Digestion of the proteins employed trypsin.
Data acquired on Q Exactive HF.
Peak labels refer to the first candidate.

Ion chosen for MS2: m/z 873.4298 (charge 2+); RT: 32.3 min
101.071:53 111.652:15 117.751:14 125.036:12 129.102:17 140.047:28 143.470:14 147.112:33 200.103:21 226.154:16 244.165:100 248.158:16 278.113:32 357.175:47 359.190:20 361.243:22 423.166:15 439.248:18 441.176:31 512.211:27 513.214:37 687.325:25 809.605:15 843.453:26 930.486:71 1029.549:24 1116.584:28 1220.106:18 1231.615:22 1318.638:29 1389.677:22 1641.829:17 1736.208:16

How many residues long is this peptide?
17 residues long.

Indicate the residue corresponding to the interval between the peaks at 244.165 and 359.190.
Spacing 115.025 -> aspartate (D), residue mass 115.027.

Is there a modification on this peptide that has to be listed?
None to report.

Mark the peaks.
y2 at 244.165; y9 at 930.486; immonium Q at 101.071; b3 at 357.175; y1 at 147.112; y13 at 1318.638; y11 at 1116.584; y8 at 843.453; y10 at 1029.549; y12 at 1231.615; y14 at 1389.677; internal-QA at 200.103; y3 at 359.190; y1-H2O at 129.102; y2-H2O at 226.154

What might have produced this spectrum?
LDQASDSVSGQTVVDPK
Reliability: 0.99
Could also be: none close

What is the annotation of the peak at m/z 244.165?
The annotation at m/z 244.165 is y2, which stands for the last 2 residues (PK), charge 1+.

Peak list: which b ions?
b3.